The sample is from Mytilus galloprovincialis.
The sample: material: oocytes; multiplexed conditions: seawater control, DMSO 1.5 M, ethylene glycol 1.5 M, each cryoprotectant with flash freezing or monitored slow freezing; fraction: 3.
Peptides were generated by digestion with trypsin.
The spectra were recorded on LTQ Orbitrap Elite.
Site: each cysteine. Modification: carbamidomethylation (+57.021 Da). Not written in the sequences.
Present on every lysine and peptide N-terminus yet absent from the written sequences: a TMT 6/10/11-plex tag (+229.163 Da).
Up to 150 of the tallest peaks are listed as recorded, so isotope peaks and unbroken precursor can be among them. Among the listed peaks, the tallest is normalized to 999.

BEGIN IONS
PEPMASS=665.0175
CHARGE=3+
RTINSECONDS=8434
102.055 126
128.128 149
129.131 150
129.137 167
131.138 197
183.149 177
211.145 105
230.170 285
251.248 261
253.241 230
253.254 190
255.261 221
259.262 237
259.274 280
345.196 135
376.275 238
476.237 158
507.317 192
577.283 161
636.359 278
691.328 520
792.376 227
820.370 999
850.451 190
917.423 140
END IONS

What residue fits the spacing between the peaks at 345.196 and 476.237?
Subtraction gives 131.041, which matches the residue mass of methionine (M) (131.040).

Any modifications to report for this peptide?
The answer is no.

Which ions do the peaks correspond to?
376.275: y1
507.317: y2
636.359: y3
850.451: y5
345.196: b1
476.237: b2
577.283: b3
691.328: b4
820.370: b5
917.423: b6
792.376: a5
183.149: internal PI-CO
211.145: internal PI
102.055: immonium E
230.170: tag ion
128.128: tag reporter
129.131: tag reporter
129.137: tag reporter
131.138: tag reporter

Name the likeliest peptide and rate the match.
DMTNEPIIDVEMK (confidence 0.99)

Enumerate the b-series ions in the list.
b1, b2, b3, b4, b5 and b6.